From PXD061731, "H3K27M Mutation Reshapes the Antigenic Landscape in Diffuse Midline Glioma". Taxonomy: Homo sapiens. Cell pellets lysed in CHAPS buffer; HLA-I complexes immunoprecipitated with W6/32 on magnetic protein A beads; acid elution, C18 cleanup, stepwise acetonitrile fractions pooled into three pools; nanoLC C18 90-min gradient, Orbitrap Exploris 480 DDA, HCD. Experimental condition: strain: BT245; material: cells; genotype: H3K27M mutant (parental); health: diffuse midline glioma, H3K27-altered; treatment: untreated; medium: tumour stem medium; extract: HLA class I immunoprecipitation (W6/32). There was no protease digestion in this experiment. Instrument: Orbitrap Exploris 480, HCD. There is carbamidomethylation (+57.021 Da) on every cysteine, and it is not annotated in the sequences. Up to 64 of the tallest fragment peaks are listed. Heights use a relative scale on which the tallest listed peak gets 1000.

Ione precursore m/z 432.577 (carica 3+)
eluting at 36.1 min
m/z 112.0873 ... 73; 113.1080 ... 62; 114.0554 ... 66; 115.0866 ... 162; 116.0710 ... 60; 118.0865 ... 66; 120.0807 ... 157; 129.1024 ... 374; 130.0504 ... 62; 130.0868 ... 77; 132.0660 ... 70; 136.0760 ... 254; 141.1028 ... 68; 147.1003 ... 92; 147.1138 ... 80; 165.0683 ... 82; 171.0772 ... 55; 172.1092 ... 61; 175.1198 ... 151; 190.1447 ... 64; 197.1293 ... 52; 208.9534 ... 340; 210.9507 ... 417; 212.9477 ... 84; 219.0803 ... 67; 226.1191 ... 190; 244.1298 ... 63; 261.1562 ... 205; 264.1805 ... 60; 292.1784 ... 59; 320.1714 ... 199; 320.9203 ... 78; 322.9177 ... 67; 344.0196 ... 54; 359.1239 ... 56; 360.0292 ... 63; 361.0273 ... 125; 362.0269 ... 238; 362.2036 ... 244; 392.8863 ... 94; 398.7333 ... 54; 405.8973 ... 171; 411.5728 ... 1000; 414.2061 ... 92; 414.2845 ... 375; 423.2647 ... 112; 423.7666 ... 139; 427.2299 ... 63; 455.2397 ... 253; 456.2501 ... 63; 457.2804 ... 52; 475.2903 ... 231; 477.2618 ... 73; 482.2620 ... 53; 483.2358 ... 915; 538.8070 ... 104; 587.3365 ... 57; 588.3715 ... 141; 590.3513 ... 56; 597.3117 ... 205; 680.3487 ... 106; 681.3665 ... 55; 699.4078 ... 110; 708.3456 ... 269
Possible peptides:
#1 RYYPQILTNK (99%)
Elemental formula: C60H94N16O16
Monoisotopic mass: 1294.7034 Da
From protein: Caspase recruitment domain-containing protein 19 (CARD19, Q96LW7)
Residues: 37-46
Protein's organism: Homo sapiens
Precursor neutral mass: 1294.709 Da
Fragment assignments:
m/z 112.0873 ... 73 "R-NH3 immonium"; 113.1080 ... 62 "unassigned"; 114.0554 ... 66 "unassigned"; 115.0866 ... 162 "unassigned"; 116.0710 ... 60 "unassigned"; 118.0865 ... 66 "unassigned"; 120.0807 ... 157 "unassigned"; 129.1024 ... 374 "y1-H2O"; 130.0504 ... 62 "unassigned"; 130.0868 ... 77 "y1-NH3"; 132.0660 ... 70 "unassigned"; 136.0760 ... 254 "Y immonium"; 141.1028 ... 68 "unassigned"; 147.1003 ... 92 "unassigned"; 147.1138 ... 80 "y1"; 165.0683 ... 82 "unassigned"; 171.0772 ... 55 "unassigned"; 172.1092 ... 61 "unassigned"; 175.1198 ... 151 "unassigned"; 190.1447 ... 64 "unassigned"; 197.1293 ... 52 "unassigned"; 208.9534 ... 340 "unassigned"; 210.9507 ... 417 "unassigned"; 212.9477 ... 84 "unassigned"; 219.0803 ... 67 "unassigned"; 226.1191 ... 190 "unassigned"; 244.1298 ... 63 "y2-NH3"; 261.1562 ... 205 "y2"; 264.1805 ... 60 "unassigned"; 292.1784 ... 59 "a2"; 320.1714 ... 199 "b2"; 320.9203 ... 78 "unassigned"; 322.9177 ... 67 "unassigned"; 344.0196 ... 54 "unassigned"; 359.1239 ... 56 "unassigned"; 360.0292 ... 63 "unassigned"; 361.0273 ... 125 "unassigned"; 362.0269 ... 238 "unassigned"; 362.2036 ... 244 "y3"; 392.8863 ... 94 "unassigned"; 398.7333 ... 54 "y7-NH3 2+"; 405.8973 ... 171 "unassigned"; 411.5728 ... 1000 "unassigned"; 414.2061 ... 92 "unassigned"; 414.2845 ... 375 "unassigned"; 423.2647 ... 112 "unassigned"; 423.7666 ... 139 "unassigned"; 427.2299 ... 63 "unassigned"; 455.2397 ... 253 "a3"; 456.2501 ... 63 "unassigned"; 457.2804 ... 52 "y4-H2O"; 475.2903 ... 231 "y4"; 477.2618 ... 73 "unassigned"; 482.2620 ... 53 "unassigned"; 483.2358 ... 915 "b3"; 538.8070 ... 104 "unassigned"; 587.3365 ... 57 "unassigned"; 588.3715 ... 141 "y5"; 590.3513 ... 56 "unassigned"; 597.3117 ... 205 "unassigned"; 680.3487 ... 106 "a5"; 681.3665 ... 55 "unassigned"; 699.4078 ... 110 "y6-NH3"; 708.3456 ... 269 "b5"